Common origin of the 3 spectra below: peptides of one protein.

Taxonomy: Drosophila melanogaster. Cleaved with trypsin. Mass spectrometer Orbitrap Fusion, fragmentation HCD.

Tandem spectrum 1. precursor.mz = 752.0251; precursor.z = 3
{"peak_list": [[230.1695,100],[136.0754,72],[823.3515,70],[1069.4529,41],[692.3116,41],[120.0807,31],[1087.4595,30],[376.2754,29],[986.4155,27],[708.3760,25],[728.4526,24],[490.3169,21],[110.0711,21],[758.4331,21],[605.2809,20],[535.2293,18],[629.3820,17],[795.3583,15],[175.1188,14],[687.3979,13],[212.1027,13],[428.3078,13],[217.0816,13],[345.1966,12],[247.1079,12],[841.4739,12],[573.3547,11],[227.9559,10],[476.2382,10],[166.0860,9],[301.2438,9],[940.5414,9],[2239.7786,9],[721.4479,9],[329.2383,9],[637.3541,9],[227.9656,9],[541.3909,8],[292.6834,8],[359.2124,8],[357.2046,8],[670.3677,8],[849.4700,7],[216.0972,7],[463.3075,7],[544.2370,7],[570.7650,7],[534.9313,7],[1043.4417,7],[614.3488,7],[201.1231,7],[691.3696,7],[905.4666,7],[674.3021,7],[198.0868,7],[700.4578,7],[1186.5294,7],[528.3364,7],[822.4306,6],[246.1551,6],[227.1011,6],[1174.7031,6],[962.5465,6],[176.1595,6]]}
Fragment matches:
mz,ion
376.2754,y1 +K(+229.16)
490.3169,y2 +N
637.3541,y3 +M(+15.99)
822.4306,y5 +AN
359.2124,b1 +(+229.16)-E
605.2809,b3 +MD
692.3116,b4 +S
823.3515,b5 +M
986.4155,b6 +Y
1087.4595,b7 +T
1186.5294,b8 +V
573.3547,y3-64
687.3979,y4-64
758.4331,y5-64
905.4666,y6-64
674.3021,b4-18
1069.4529,b7-18
795.3583,a5
136.0754,imm(Y)
230.1695,cleaved tag
Sequence: (+229.16)-EMDSMYTVVM(+15.99)ANM(+15.99)NK(+229.16) (confident, 99%)

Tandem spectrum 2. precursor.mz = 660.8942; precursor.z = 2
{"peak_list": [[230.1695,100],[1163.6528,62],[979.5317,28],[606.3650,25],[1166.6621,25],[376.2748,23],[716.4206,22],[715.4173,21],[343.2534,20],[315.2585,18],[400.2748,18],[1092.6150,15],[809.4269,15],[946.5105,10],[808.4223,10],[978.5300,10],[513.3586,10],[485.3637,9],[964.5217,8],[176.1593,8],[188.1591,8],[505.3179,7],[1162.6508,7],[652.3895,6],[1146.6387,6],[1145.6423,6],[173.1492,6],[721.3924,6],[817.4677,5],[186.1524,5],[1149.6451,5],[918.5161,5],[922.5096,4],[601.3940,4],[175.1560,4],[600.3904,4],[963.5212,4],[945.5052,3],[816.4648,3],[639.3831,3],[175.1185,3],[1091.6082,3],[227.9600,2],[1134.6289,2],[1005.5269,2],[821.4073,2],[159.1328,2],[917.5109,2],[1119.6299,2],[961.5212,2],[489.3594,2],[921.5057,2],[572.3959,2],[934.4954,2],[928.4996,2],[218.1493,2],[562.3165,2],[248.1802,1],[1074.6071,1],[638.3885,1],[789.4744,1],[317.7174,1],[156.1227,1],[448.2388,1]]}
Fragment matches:
mz,ion
376.2748,y1 +K(+229.16)
505.3179,y2 +E
606.3650,y3 +T
721.3924,y4 +D
808.4223,y5 +S
921.5057,y6 +L
978.5300,y7 +G
343.2534,b1 +(+229.16)-L
400.2748,b2 +G
513.3586,b3 +L
600.3904,b4 +S
715.4173,b5 +D
816.4648,b6 +T
945.5052,b7 +E
315.2585,a1
485.3637,a3
572.3959,a4
917.5109,a7
230.1695,cleaved tag
Sequence: (+229.16)-LGLSDTEK(+229.16) (confident, 99%)

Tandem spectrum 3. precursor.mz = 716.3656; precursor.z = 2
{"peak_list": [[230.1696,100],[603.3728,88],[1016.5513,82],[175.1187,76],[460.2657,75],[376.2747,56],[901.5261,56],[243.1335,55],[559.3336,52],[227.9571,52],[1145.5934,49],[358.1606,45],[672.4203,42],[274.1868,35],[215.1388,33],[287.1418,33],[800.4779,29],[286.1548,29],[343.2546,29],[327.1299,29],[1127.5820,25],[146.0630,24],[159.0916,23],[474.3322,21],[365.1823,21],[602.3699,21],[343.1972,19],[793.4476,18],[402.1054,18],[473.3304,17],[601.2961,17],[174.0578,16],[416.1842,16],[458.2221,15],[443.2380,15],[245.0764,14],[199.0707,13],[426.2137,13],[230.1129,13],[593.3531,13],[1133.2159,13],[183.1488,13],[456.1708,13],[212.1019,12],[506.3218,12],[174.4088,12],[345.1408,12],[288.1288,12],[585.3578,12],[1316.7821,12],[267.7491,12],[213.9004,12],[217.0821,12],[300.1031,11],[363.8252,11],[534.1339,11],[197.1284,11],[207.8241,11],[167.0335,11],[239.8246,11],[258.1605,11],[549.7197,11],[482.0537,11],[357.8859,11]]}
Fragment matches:
mz,ion
175.1187,y1 +R
274.1868,y2 +V
460.2657,y3 +W
559.3336,y4 +V
672.4203,y5 +L
800.4779,y6 +Q
901.5261,y7 +T
1016.5513,y8 +D
1145.5934,y9 +E
174.0578,b1 +(+42.01)-M
287.1418,b2 +L
416.1842,b3 +E
443.2380,y3-17
1127.5820,y9-18
146.0630,a1
327.1299,int DTQ-18
343.1972,int TQL
345.1408,int DTQ
358.1606,int LED
458.2221,int DTQL
159.0916,imm(W)
Sequence: (+42.01)-MLEDTQLVWVR (confident, 99%)

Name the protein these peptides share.
Myosin heavy chain 95F (jar, Q01989).

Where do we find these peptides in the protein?
MLEDTQLVWVR (1-11), LGLSDTEK (326-333), EMDSMYTVVMANMNK (890-904).

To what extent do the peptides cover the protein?
The protein has 1253 residues and they cover 34 of them (3%).